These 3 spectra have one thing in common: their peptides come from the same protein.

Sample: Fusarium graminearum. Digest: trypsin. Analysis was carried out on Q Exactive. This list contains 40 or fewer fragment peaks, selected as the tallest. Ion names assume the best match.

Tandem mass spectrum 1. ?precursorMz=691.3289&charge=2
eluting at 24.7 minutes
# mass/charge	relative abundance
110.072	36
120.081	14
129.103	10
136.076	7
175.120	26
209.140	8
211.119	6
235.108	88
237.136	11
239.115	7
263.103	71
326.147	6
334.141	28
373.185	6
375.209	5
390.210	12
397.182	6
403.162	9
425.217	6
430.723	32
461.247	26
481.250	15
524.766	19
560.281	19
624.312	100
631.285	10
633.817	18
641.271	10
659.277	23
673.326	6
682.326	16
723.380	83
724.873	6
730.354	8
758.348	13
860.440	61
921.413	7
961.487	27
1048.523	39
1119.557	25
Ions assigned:
175.120 → y1 +R
390.210 → y3 +SQ
461.247 → y4 +A
624.312 → y5 +Y
723.380 → y6 +V
860.440 → y7 +H
430.723 → y7^2+
961.487 → y8 +T
481.250 → y8^2+
1048.523 → y9 +S
524.766 → y9^2+
1119.557 → y10 +A
560.281 → y10^2+
633.817 → y11^2+ +F
263.103 → b2 +DF
334.141 → b3 +A
659.277 → b6 +STH
758.348 → b7 +V
921.413 → b8 +Y
373.185 → y3-NH3
403.162 → b4-H2O
641.271 → b6-H2O
235.108 → a2
631.285 → a6
730.354 → a7
682.326 → parent-H2O^2+
209.140 → internal HV-CO
211.119 → internal TH-CO
237.136 → internal HV
239.115 → internal TH
326.147 → internal STH
397.182 → internal ASTH
425.217 → internal STHV
110.072 → imm H
120.081 → imm F
136.076 → imm Y
Peptide call: DFASTHVYASQR, probability 99%

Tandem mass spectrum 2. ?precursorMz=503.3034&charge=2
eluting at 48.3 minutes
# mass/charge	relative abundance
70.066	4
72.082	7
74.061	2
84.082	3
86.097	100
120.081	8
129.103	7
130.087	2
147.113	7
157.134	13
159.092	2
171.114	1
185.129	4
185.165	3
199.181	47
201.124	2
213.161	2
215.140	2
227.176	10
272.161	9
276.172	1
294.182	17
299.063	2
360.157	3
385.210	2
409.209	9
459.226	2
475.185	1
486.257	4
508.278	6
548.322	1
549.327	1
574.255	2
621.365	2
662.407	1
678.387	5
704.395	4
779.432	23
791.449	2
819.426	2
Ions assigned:
147.113 → y1 +K
294.182 → y2 +F
409.209 → y3 +D
508.278 → y4 +V
621.365 → y5 +I
678.387 → y6 +G
779.432 → y7 +T
227.176 → b2 +LI
129.103 → y1-H2O
130.087 → y1-NH3
276.172 → y2-H2O
199.181 → a2
171.114 → internal GI
185.165 → internal IV-CO
213.161 → internal IV
215.140 → internal IT
272.161 → internal ITG
385.210 → internal GIVD
72.082 → imm V
74.061 → imm T
84.082 → imm K-NH3
86.097 → imm L/I
120.081 → imm F
Peptide call: LITGIVDFK, probability 99%

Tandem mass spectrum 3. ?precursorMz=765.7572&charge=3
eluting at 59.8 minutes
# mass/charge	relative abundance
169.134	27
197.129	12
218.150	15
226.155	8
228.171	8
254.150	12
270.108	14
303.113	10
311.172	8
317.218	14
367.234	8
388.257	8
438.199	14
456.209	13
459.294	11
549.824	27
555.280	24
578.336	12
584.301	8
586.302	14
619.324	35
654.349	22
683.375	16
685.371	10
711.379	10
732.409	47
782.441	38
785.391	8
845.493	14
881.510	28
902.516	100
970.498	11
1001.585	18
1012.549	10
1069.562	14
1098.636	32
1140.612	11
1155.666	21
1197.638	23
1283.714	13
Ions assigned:
218.150 → y2 +AK
317.218 → y3 +V
388.257 → y4 +A
459.294 → y5 +A
619.324 → y6 +C(+57.02)
732.409 → y7 +L
845.493 → y8 +L
902.516 → y9 +G
1001.585 → y10 +V
1098.636 → y11 +P
549.824 → y11^2+
1155.666 → y12 +G
578.336 → y12^2+
1283.714 → y14 +GA
228.171 → b2 +VK
584.301 → b6
683.375 → b7 +V
782.441 → b8 +V
881.510 → b9 +V
1012.549 → b10 +M
1069.562 → b11 +G
1140.612 → b12 +A
1197.638 → b13 +G
169.134 → internal PV-CO
197.129 → internal PV
226.155 → internal KP
254.150 → internal GPV
270.108 → internal PGD
303.113 → internal C(+57.02)AA
311.172 → internal GPVG
367.234 → internal PVGL
456.209 → internal PGDSV
555.280 → internal PGDSVV
Peptide call: VKPGDSVVVMGAGPVGLLC(+57.02)AAVAK, probability 99%

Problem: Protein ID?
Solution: L-arabinitol 4-dehydrogenase (FUG_LOCUS170333, A0A4E9EC84, Gibberella zeae).

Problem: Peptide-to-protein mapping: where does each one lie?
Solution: VKPGDSVVVMGAGPVGLLCAAVAK (208-231), DFASTHVYASQR (253-264), LITGIVDFK (362-370).

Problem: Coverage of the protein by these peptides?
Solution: Sequence coverage: 45/395 residues, 11%.